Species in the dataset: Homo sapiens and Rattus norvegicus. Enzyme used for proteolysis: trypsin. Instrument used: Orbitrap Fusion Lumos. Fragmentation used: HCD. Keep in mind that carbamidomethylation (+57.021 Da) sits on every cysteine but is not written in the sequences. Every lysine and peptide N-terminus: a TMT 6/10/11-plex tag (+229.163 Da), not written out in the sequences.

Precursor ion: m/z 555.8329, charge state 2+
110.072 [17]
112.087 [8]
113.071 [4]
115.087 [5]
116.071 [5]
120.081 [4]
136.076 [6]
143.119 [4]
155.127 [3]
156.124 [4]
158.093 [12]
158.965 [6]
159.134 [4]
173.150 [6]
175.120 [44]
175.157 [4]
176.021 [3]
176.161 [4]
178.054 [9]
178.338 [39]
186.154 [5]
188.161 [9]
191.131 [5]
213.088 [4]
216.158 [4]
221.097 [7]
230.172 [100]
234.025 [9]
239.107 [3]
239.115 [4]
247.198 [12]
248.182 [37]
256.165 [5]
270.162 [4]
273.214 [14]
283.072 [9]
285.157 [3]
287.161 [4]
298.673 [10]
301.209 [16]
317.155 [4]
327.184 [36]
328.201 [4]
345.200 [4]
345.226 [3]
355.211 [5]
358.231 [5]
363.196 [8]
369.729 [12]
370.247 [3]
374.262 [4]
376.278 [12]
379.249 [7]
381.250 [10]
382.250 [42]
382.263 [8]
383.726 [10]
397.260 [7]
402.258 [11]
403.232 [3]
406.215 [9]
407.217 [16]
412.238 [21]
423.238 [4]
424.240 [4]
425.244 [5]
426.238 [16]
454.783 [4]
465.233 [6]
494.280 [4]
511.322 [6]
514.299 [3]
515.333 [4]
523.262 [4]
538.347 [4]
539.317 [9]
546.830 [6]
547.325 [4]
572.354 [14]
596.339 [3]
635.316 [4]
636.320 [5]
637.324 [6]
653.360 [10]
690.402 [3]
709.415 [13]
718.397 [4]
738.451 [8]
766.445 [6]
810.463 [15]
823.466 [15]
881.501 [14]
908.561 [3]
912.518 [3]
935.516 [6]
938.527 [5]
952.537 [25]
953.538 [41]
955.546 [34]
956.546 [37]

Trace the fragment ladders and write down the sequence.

Neutral precursor mass: 1109.651 Da, from m/z 555.8329 at charge 2+.

With water plus a proton (19.018) as the starting point, the y ladder from the C-terminus reads:
y1 175.120: +156.102 = R
y3 345.226: +170.106 = possibly A + V, or G + L/I
y5 515.333: +170.107 = possibly A + V, or G + L/I
y6 572.354: +57.021 = G
y7 709.415: +137.061 = H
y8 810.463: +101.048 = T
From the last y ion to the whole peptide (MH+): 300.20 = A with the terminal +229.16

From a start of one proton (1.007), the b ions read from the N-terminal end:
b1 301.209: +300.202 = A with the terminal +229.16
b2 402.258: +101.049 = T
b3 539.317: +137.059 = H
b4 596.339: +57.022 = G
b5 653.360: +57.021 = G
b6 766.445: +113.085 = L/I
b7 823.466: +57.021 = G
Final b -> MH+ less water: 269.18 = possibly L/I + R

b 823.466 plus y 175.120 differs from the neutral mass plus two protons by 113.08 = L/I

Assigned peptide ATHGGLGLR, theoretical mass 1109.651 Da. The steps do not tell L from I, so the letters chosen there are not shown by the ladders.

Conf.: confident
Fragment matches: {"y1+": 175.120, "y3+": 345.226, "y5+": 515.333, "y6+": 572.354, "y7+": 709.415, "y7++": 355.211, "y8+": 810.463, "b1+": 301.209, "b2+": 402.258, "b3+": 539.317, "b4+": 596.339, "b4++": 298.673, "b5+": 653.360, "b5++": 327.184, "b6+": 766.445, "b6++": 383.726, "b7+": 823.466, "b7++": 412.238, "y1-NH3+": 158.093, "y3-NH3+": 328.201, "b7-H2O++": 403.232, "a1+": 273.214, "a2+": 374.262, "a3+": 511.322, "a6+": 738.451, "precursor-H2O++": 546.830, "precursor-NH3++": 547.325, "internal-GGLG": 285.157, "H immonium": 110.072, "R-NH3 immonium": 112.087, "intact tag": 230.172}